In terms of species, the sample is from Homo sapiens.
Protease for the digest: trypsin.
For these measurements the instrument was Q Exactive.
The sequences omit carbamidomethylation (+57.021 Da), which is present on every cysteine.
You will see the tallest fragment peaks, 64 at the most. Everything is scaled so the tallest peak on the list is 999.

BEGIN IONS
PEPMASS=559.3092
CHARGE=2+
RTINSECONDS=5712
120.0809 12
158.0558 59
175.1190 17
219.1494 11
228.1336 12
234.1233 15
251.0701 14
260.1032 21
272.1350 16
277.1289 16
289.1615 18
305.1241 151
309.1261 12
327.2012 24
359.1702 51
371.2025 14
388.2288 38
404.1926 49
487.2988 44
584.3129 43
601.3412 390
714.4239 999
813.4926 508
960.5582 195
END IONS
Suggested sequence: (carb)-NFVINVVNR, probability 0.90
Chemical formula: C49H80N16O14
Share of listed intensity explained: 95%
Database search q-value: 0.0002
From protein: Collagen alpha-2(VI) chain (COL6A2, P12110)
Position in protein: 636-644
Species: Homo sapiens
Measured neutral mass: 1116.604 Da
Residues whose order the peaks leave open: none
Ion assignments: 120.0809 [immonium F]; 158.0558 [b(1)]; 175.1190 [y(1)]; 228.1336 [internal-IN]; 272.1350 [y(2)-NH3]; 277.1289 [a(2)]; 289.1615 [y(2)]; 305.1241 [b(2)]; 327.2012 [internal-VIN]; 371.2025 [y(3)-NH3]; 388.2288 [y(3)]; 404.1926 [b(3)]; 487.2988 [y(4)]; 584.3129 [y(5)-NH3]; 601.3412 [y(5)]; 714.4239 [y(6)]; 813.4926 [y(7)]; 960.5582 [y(8)]